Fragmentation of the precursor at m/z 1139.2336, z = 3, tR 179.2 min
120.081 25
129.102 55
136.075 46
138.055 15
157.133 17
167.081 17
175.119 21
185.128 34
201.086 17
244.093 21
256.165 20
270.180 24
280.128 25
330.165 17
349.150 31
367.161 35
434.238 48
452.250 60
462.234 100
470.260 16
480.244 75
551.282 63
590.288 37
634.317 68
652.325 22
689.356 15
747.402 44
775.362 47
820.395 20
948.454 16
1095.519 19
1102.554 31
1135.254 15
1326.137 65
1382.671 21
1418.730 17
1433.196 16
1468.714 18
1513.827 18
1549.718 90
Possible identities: {"[Gln->pyro-Glu]-QAPSIATIGSTC[Carbamidomethyl]DLNLKIPGNWFQMVSAQER": "very likely"}
Calculated mass: 3414.6700 Da
Precursor error: +2.6 ppm
Share of listed intensity explained: 73%
Backbone bonds with an ion: 13 of 30
Taxon: Homo sapiens
Precursor neutral mass: 3414.679 Da
Annotation:
* 175.119 = y1
* 590.288 = y5
* 689.356 = y6
* 820.395 = y7
* 948.454 = y8
* 1095.519 = y9
* 1549.718 = y13
* 775.362 = y13^2+
* 1326.137 = y23^2+
* 1382.671 = y24^2+
* 1433.196 = y25^2+
* 1468.714 = y26^2+
* 280.128 = b3
* 367.161 = b4
* 480.244 = b5
* 551.282 = b6
* 652.325 = b7
* 349.150 = b4-H2O
* 462.234 = b5-H2O
* 634.317 = b7-H2O
* 747.402 = b8-H2O
* 452.250 = a5
* 157.133 = IA-CO internal
* 185.128 = IA internal
* 470.260 = PSIAT internal
* 120.081 = immonium F

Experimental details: The biological material was derived from Homo sapiens. Proteins were subjected to digestion with trypsin. Fragmentation was carried out by HCD.